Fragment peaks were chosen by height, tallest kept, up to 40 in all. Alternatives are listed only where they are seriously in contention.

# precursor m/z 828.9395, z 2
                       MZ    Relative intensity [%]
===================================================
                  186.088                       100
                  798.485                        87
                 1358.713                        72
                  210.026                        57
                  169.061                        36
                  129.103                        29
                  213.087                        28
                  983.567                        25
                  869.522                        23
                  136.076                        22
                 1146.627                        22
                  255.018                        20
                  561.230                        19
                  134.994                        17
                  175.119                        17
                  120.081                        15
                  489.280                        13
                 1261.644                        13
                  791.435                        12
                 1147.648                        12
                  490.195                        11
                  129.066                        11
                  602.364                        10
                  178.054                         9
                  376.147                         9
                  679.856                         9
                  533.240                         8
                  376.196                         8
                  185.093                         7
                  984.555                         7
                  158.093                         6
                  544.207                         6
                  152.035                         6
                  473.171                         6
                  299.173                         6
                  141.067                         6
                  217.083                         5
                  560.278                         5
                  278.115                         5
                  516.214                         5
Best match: GQIPDYNAPVILNSR
Confidence: 99%
Competing matches: none
Molecular formula: C73H117N21O23; Matched intensity: 67%; Cleavages seen: 10 of 14; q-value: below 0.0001; Protein match: Developmentally-regulated GTP-binding protein 1 (BN1205_104020, B9PNY3); Taxon: Toxoplasma gondii; Precursor neutral mass: 1655.864 Da; Order not fixed by the main ion series: G1-Q2, P4-D5, P9-V10, N13-S14
Assignments:
ion	m/z
immonium Y	136.076
a2	158.093
b2-NH3	169.061
y1	175.119
int PD-CO	185.093
b2	186.088
int PD	213.087
int YN	278.115
b3	299.173
y3	376.196
y4	489.280
int PDYN	490.195
int PDYNA	561.230
y5	602.364
y12^2	679.856
y7	798.485
y8	869.522
y9	983.567
y10	1146.627
y12	1358.713

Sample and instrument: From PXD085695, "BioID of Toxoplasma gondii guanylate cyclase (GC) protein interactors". The specimen is from Toxoplasma gondii RH. Recorded for this sample: strain: RH; material: tachyzoites (purified from human foreskin fibroblasts); treatment: biotin 160 µM; time: 18 h; medium: D10 medium on human foreskin fibroblasts; extract: streptavidin pull-down of biotinylated proteins, on-bead trypsin digest. Enzyme: trypsin. Analysis was carried out on Q Exactive.